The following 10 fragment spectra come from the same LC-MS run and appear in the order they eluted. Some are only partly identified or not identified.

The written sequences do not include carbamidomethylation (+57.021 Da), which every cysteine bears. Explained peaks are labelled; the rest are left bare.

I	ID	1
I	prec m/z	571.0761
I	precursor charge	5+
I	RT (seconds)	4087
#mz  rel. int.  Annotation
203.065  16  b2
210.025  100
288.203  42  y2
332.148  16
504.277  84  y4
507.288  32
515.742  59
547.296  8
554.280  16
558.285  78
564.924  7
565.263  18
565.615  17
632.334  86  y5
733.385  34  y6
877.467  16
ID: SDNATTRAEGNHNKETLNYTQSELR via the M+2 peak
Conf.: tentative

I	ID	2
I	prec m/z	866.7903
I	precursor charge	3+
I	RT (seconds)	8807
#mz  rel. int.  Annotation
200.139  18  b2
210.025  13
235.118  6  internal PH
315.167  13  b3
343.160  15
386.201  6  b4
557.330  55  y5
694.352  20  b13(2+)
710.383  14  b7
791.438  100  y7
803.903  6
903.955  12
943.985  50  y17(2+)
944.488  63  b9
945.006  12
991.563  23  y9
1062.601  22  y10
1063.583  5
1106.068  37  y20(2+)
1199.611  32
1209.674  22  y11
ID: AKDAPQVPHQSDLFASLPHPAIEK via the M+2 peak
Conf.: leaning
Close rivals: AKGEPQVPHQSDLFASLPHPAIEK via the M+2 peak (doubtful)
Different peptides fit this precursor.

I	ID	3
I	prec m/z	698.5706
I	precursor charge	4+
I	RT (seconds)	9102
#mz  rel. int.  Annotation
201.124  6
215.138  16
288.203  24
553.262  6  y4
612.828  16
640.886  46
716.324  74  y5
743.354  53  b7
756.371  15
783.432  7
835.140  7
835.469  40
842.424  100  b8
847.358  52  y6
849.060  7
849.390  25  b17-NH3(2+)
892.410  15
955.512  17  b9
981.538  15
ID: KGEAEEVVIAGPTCDSADIMYENYK via the M+2 peak
Conf.: fairly confident
Mods: only the fixed ones
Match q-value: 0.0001
Protein match: ornithine decarboxylase (speC, Q88PI6)

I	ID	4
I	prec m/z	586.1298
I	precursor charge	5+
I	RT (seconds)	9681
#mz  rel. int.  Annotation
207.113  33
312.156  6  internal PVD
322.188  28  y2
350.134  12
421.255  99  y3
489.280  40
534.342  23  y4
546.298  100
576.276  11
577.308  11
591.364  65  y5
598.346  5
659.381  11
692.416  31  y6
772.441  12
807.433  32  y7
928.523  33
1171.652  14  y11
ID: ATGVGLHSGEKVYLTLKPAPVDTGIVFR via the M+1 peak
Conf.: fairly confident
Mods: none
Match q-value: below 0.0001
Protein match: UDP-3-O-acyl-N-acetylglucosamine deacetylase (lpxC, Q88N71)

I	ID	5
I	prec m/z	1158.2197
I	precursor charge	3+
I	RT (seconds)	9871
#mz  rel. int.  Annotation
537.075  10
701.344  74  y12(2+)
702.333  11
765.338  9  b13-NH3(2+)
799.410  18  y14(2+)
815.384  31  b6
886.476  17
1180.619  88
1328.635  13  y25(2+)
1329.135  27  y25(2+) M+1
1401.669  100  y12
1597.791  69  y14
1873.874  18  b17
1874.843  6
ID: WYQSHLPEFEAASAAGQPVPQIQMDDAEKAR via the M+2 peak
Conf.: tentative

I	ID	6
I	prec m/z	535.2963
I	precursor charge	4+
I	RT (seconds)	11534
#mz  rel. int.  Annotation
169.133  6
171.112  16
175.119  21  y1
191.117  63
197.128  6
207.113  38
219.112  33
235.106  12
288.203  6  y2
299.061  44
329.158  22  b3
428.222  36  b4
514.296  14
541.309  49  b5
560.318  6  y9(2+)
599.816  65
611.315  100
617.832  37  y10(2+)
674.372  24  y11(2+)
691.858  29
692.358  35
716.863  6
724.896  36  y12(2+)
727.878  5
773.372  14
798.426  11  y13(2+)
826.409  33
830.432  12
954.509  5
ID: RGDVLFTIDQDRFTLALR via the M+2 peak
Conf.: confident
Mods: none
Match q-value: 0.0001
Protein match: Efflux pump (PP_0178, Q88RF2)

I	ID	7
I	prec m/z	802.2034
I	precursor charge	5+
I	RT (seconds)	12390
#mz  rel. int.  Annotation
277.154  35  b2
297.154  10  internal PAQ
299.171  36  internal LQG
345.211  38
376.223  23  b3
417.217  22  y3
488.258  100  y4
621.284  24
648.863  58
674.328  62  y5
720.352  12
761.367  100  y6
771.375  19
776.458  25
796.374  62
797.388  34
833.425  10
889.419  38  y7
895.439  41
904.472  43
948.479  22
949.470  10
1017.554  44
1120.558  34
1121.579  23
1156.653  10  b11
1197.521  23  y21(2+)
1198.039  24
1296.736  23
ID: YLVLQGVSPAQLELVSYGEERPVATGNDEQSWAQNR via the M+3 peak
Conf.: fairly confident
Mods: none
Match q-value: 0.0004
Protein match: Peptidoglycan-associated lipoprotein (pal, P0A138)

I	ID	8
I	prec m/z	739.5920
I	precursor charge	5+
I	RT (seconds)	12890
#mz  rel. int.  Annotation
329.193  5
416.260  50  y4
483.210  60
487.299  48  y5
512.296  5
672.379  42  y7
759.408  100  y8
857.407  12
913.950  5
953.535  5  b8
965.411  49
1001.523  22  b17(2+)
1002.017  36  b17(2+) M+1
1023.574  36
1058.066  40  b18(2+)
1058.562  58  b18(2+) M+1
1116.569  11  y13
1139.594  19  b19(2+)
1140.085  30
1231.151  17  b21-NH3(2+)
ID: MVVRQPLELTESVEKFDIYVTVSGGGVSGQAGAIR via the M+1 peak
Conf.: fairly confident
Mods: none
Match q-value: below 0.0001
Protein match: Small ribosomal subunit protein uS9 (rpsI, Q88N96)

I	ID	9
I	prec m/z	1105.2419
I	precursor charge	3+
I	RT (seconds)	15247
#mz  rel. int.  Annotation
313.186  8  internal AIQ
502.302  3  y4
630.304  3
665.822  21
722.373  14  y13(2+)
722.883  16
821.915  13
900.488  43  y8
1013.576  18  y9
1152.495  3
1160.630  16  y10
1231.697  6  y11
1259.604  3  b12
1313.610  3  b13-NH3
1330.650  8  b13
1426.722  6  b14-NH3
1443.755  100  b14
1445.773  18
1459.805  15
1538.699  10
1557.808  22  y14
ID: NTQGGSIQQTMIAIQALNPDAFIGNNINQLK via the M+1 peak
Conf.: leaning
Close rivals: NTQGGSIQQTMLAIQALNPDAFIGNNINQLK via the M+1 peak (doubtful)
I/L variants: identical fragment masses.

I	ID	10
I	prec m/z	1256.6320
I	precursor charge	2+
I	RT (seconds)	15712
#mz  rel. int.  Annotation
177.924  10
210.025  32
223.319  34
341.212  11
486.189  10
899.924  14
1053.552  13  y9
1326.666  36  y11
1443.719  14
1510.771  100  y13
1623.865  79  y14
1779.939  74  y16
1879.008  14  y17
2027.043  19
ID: N[+0.9840]QDGAFVGVIAICIETGETLYIK
Conf.: tentative
Close rivals: NQDGAFVGVIAICIETGETLYIK via the M+1 peak (doubtful); NQ[+0.9840]DGAFVGVIAICIETGETLYIK (doubtful)
The 1 Da shift has two readings: isotope or deamidation.
Protein match: Succinate dehydrogenase flavoprotein subunit (sdhA, Q88FA7)

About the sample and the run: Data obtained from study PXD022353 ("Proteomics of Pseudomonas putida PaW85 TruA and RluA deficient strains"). The sample was prepared from Pseudomonas putida KT2440. The study asks how loss of the tRNA pseudouridine synthases TruA or RluA changes the proteome of Pseudomonas putida, in relation to an elevated mutation frequency. Wild-type, truA deletion and rluA deletion strains were grown in three independent cultures each to mid-log phase and compared by label-free whole-cell proteomics. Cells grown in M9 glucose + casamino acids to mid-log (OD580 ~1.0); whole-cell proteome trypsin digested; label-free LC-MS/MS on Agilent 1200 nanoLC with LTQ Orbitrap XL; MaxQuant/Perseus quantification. Sample conditions: strain: PaW85 (KT2440 isogenic); material: whole cells; genotype: wild type; medium: M9 glucose + casamino acids; time: mid-log phase. Digested with trypsin. Tandem mass spectra were obtained on LTQ Orbitrap XL.